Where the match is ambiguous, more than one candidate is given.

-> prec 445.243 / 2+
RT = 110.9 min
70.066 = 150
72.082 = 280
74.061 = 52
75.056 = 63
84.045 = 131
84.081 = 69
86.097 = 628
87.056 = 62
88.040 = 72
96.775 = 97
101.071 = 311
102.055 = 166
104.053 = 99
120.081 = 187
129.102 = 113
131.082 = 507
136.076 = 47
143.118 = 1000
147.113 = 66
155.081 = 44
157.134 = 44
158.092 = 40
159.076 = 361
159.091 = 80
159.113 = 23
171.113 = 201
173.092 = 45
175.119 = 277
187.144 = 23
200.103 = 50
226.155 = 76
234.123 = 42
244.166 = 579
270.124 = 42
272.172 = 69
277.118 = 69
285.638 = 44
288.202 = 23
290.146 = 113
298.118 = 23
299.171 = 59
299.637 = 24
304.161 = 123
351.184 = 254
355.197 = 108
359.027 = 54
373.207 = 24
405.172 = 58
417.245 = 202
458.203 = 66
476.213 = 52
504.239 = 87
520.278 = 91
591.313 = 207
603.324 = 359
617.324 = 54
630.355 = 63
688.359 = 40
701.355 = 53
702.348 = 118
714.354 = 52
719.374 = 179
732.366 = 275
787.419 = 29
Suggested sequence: GIQAFEPK
How sure: 0.99
Next best: none
PTMs: none | Molecular formula: C41H64N10O12 | Calculated mass: 888.4705 Da | Matched intensity: 55% | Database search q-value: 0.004 | Cleavage: one end was not made by the enzyme | Residues whose order the peaks leave open: G1-I2
Peaks accounted for:
70.066 = 150 (immonium P)
72.082 = 280 (?)
74.061 = 52 (?)
75.056 = 63 (?)
84.045 = 131 (immonium E-H2O)
84.081 = 69 (immonium K-NH3)
86.097 = 628 (immonium L/I)
87.056 = 62 (?)
88.040 = 72 (?)
96.775 = 97 (?)
101.071 = 311 (immonium Q)
102.055 = 166 (immonium E)
104.053 = 99 (?)
120.081 = 187 (immonium F)
129.102 = 113 (y1-H2O)
131.082 = 507 (?)
136.076 = 47 (?)
143.118 = 1000 (a2)
147.113 = 66 (y1)
155.081 = 44 (?)
157.134 = 44 (?)
158.092 = 40 (?)
159.076 = 361 (?)
159.091 = 80 (?)
159.113 = 23 (?)
171.113 = 201 (b2)
173.092 = 45 (?)
175.119 = 277 (?)
187.144 = 23 (?)
200.103 = 50 (internal-QA)
226.155 = 76 (y2-H2O)
234.123 = 42 (?)
244.166 = 579 (y2)
270.124 = 42 (?)
272.172 = 69 (?)
277.118 = 69 (internal-FE)
285.638 = 44 (?)
288.202 = 23 (?)
290.146 = 113 (?)
298.118 = 23 (?)
299.171 = 59 (b3)
299.637 = 24 (?)
304.161 = 123 (?)
351.184 = 254 (y6-H2O++)
355.197 = 108 (y3-H2O)
359.027 = 54 (?)
373.207 = 24 (y3)
405.172 = 58 (?)
417.245 = 202 (?)
458.203 = 66 (?)
476.213 = 52 (internal-QAFE)
504.239 = 87 (?)
520.278 = 91 (y4)
591.313 = 207 (y5)
603.324 = 359 (?)
617.324 = 54 (?)
630.355 = 63 (?)
688.359 = 40 (?)
701.355 = 53 (y6-H2O)
702.348 = 118 (y6-NH3)
714.354 = 52 (?)
719.374 = 179 (y6)
732.366 = 275 (?)
787.419 = 29 (?)

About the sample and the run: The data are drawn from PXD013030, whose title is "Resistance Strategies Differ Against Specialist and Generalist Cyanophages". The sample: organism: Synechococcus; treatment: cyanophage infection. Proteolytic enzyme: trypsin. Acquired on Q Exactive with HCD.